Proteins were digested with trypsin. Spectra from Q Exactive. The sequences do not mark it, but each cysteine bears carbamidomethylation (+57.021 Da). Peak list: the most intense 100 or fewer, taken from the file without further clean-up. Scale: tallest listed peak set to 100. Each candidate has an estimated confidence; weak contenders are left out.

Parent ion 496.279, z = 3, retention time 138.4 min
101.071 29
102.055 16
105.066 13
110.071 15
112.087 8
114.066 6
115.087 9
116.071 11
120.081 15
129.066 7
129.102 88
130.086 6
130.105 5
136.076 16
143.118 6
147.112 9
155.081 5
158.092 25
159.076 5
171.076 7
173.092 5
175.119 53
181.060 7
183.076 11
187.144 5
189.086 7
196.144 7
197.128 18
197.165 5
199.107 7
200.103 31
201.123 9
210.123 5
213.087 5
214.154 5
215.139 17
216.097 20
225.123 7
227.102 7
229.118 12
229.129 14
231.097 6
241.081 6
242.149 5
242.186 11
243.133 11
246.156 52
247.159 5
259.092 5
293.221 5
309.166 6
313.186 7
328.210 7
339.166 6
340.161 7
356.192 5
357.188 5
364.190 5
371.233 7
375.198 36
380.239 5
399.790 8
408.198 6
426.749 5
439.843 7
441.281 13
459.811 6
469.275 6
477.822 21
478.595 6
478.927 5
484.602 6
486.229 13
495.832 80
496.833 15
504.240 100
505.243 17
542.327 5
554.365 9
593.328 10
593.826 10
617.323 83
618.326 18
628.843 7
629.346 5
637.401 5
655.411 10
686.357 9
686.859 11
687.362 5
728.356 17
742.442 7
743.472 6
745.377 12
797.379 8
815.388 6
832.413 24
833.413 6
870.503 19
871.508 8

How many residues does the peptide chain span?
Peptide length = 13 residues.

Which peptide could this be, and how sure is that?
LKAQLTSQLEEAR
ID confidence: almost certain, 98%

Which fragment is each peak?
504.240 (y4) | 617.323 (y5) | 175.119 (y1) | 246.156 (y2) | 375.198 (y3) | 200.103 (int(AQ)) | 101.071 (immonium Q) | 158.092 (y1-NH3) | 832.413 (y7) | 216.097 (int(SQ)) | 870.503 (b8) | 618.326 (y5 iso1) | 197.128 (int(LT-H2O)) | 215.139 (int(LT)) | 505.243 (y4 iso1) | 728.356 (y6-NH3) | 102.055 (immonium E) | 229.129 (y2-NH3) | 486.229 (y4-H2O) | 441.281 (b4) | 745.377 (y6) | 242.186 (b2) | 243.133 (int(LE)) | 655.411 (b6) | 554.365 (b5) | 112.087 (immonium R-NH3) | 871.508 (b8 iso1) | 171.076 (int(TS-H2O)) | 189.086 (int(TS)) | 313.186 (int(AQL)) | 225.123 (int(LE-H2O)) | 328.210 (b6^2+) | 742.442 (b7) | 833.413 (y7 iso1) | 241.081 (int(EE-H2O)) | 815.388 (y7-NH3) | 408.198 (y7-NH3^2+) | 309.166 (y5^2+) | 231.097 (int(EE-CO)) | 187.144 (int(LT-CO)) | 259.092 (int(EE)) | 637.401 (b6-H2O) | 357.188 (y3-H2O) | 214.154 (int(QL-CO)) | 426.749 (b8-H2O^2+) | 247.159 (y2 iso1) | 364.190 (y6-H2O^2+) | 242.149 (int(QL))